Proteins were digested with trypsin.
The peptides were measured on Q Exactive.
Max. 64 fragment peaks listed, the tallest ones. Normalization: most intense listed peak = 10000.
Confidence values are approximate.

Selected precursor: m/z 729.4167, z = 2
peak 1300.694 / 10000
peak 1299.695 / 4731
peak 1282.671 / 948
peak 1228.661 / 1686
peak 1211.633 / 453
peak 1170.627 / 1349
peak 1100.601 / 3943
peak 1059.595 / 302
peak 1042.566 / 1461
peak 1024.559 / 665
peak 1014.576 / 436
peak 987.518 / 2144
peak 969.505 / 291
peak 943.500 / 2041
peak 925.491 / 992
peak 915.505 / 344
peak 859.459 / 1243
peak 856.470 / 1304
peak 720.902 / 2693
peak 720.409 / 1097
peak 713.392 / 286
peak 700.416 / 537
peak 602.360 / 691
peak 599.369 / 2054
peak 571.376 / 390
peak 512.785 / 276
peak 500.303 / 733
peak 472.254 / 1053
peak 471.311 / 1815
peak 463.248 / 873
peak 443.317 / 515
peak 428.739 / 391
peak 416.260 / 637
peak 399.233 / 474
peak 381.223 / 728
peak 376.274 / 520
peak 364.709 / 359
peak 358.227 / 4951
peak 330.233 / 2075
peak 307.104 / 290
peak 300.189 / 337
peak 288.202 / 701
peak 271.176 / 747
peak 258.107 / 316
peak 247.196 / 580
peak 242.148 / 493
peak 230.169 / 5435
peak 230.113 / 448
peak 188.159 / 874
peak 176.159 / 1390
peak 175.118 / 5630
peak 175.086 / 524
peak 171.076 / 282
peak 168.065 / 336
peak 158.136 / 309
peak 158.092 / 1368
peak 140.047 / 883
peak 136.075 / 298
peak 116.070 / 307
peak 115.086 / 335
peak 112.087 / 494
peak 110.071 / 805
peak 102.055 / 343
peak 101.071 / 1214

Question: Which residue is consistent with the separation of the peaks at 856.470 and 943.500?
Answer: The gap equals 87.030 and corresponds to serine (S), which has a residue mass of 87.032.

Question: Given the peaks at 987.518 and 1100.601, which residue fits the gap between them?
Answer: Delta = 113.083; match: leucine or isoleucine (L/I) (residue mass 113.084).

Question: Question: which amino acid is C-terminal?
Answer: Arginine, i.e. R.

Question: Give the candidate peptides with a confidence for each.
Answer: [TMT6plex]-QLQEQSVQLR - very high

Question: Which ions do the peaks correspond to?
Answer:
- 101.071: immonium Q
- 102.055: immonium E
- 112.087: immonium R-NH3
- 158.092: y1-NH3
- 175.118: y1
- 230.113: internal-QE-CO
- 230.169: cleaved tag
- 242.148: internal-LQ
- 258.107: internal-QE
- 271.176: y2-NH3
- 288.202: y2
- 330.233: a1
- 358.227: b1
- 399.233: y3-NH3
- 416.260: y3
- 443.317: a2
- 471.311: b2
- 571.376: a3
- 599.369: b3
- 602.360: y5
- 713.392: y6-NH3
- 720.409: p-H2O(2+)
- 720.902: p-NH3(2+)
- 856.470: b5
- 859.459: y7
- 915.505: a6
- 925.491: b6-H2O
- 943.500: b6
- 969.505: y8-H2O
- 987.518: y8
- 1014.576: a7
- 1024.559: b7-H2O
- 1042.566: b7
- 1100.601: y9
- 1170.627: b8

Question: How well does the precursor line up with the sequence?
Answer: The m/z calculates to 729.4173, so the error is -0.8 ppm.